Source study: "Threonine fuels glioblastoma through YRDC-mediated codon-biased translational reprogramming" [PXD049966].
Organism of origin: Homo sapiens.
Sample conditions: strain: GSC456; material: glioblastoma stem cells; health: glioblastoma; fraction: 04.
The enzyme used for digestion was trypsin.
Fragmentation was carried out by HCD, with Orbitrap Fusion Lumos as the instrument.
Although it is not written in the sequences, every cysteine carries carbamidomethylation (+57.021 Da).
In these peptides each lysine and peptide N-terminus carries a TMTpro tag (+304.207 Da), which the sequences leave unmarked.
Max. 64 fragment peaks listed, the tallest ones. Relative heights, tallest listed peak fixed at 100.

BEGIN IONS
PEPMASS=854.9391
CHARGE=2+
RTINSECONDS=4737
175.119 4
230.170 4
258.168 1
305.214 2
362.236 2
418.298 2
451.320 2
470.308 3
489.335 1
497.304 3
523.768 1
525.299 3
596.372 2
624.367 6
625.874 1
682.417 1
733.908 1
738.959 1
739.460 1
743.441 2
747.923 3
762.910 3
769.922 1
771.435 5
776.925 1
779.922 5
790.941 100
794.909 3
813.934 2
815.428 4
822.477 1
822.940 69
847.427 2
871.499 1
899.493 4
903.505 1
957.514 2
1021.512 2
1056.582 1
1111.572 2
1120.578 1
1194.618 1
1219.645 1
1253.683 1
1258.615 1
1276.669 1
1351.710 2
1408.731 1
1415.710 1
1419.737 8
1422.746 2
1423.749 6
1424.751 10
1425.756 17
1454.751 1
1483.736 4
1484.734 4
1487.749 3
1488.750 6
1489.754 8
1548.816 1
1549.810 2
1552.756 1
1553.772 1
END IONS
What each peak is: 175.119 -> y1, 362.236 -> b1, 525.299 -> b2, 624.367 -> b3, 771.435 -> b4, 899.493 -> b5, 470.308 -> y4-64, 1021.512 -> y8-64, 1120.578 -> y9-64, 1111.572 -> b7-64, 1258.615 -> b8-64, 497.304 -> a2, 596.372 -> a3, 743.441 -> a4, 871.499 -> a5, 822.940 -> prec-64^2, 305.214 -> whole tag
Assignment: GYVFQM(ox)EM(ox)IVR (prob. 90%)
Modified residues: oxidation on M6 and oxidation on M8
Elemental formula: C70[13C]7H122N16[15N]2O21S2
Calculated monoisotopic mass: 1707.8649 Da
Explained intensity: 32%
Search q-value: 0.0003
Protein: Dolichol-phosphate mannosyltransferase subunit 1 (DPM1, O60762)
Precursor neutral mass: 1707.864 Da